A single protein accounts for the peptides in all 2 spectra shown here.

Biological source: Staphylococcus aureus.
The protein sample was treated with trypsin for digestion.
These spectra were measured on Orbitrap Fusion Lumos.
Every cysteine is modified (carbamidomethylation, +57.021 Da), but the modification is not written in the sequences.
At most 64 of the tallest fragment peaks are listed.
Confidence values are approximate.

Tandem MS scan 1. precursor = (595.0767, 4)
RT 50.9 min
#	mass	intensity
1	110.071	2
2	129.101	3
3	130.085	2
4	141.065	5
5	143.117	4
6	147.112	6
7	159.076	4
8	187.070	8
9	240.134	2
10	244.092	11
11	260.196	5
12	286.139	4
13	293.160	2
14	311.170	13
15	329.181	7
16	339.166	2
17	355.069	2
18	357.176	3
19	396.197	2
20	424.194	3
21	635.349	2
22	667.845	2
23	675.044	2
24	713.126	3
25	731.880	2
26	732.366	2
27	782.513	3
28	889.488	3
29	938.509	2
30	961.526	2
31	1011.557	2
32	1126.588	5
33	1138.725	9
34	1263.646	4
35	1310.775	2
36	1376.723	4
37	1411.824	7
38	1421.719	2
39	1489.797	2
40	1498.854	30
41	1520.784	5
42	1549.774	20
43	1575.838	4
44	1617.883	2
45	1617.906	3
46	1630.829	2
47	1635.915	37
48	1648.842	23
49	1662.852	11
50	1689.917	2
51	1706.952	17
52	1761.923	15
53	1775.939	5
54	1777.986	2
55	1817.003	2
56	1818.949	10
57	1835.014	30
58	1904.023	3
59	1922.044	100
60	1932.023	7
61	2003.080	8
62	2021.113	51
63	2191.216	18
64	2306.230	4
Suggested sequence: ADGLVSGAAHSTGDTVRPALQIIK, high
Peak annotations:
1922.044	y19
2021.113	y20
1635.915	y15
1835.014	y18
1498.854	y14
2191.216	y22
1706.952	y16
244.092	b3
1138.725	y10
187.070	b2
2003.080	y20-H2O
329.181	a4
1411.824	y13
147.112	y1
260.196	y2
286.139	internal-DGL
159.076	a2
2306.230	y23
782.513	y7
1904.023	y19-H2O
889.488	y17^2
129.101	y1-H2O
357.176	b4
1617.906	y15-H2O
1310.775	y12
1817.003	y18-H2O
130.085	y1-NH3
1777.986	y17
339.166	b4-H2O
1689.917	y16-NH3
961.526	y19^2
110.071	imm(H)

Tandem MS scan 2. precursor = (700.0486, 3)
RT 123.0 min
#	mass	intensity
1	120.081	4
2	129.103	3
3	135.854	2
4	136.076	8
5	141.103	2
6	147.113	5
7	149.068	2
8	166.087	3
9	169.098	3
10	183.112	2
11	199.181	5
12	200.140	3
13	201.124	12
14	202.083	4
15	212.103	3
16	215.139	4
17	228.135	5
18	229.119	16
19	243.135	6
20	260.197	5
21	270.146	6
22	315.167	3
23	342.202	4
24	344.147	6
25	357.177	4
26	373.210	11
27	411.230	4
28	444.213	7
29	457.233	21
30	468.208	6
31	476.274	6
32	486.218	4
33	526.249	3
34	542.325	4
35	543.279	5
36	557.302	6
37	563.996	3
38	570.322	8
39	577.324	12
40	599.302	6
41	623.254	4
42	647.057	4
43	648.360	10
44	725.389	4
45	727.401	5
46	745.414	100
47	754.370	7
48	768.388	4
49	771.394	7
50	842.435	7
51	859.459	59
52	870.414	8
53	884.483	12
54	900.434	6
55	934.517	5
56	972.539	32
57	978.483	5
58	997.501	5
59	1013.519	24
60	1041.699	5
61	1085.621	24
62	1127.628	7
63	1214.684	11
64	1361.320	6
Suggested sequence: LDLDISNIELINPATSELK, high
Peak annotations:
745.414	y7
859.459	y8
972.539	y9
1013.519	b9
1085.621	y10
457.233	b4
229.119	b2
884.483	b8
201.124	a2
577.324	y5
373.210	y7^2
1214.684	y11
648.360	y6
570.322	b5
444.213	internal-SNIE
771.394	b7
754.370	b7-NH3
842.435	y8-NH3
344.147	internal-DLD
476.274	y4
270.146	internal-PAT
243.135	internal-IE
260.197	y2
228.135	internal-NI
727.401	y7-H2O
147.113	y1
542.325	a5
202.083	internal-SN
357.177	internal-NIE
342.202	b3
215.139	internal-IE-CO
200.140	internal-NI-CO
315.167	internal-ISN
212.103	internal-NP
169.098	internal-PA
129.103	y1-H2O
141.103	internal-PA-CO

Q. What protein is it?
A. Phosphate acetyltransferase (pta, P65862).

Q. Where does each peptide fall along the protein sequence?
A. LDLDISNIELINPATSELK (60-78), ADGLVSGAAHSTGDTVRPALQIIK (118-141).

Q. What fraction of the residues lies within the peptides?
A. 43 of the 328 residues, or 13%.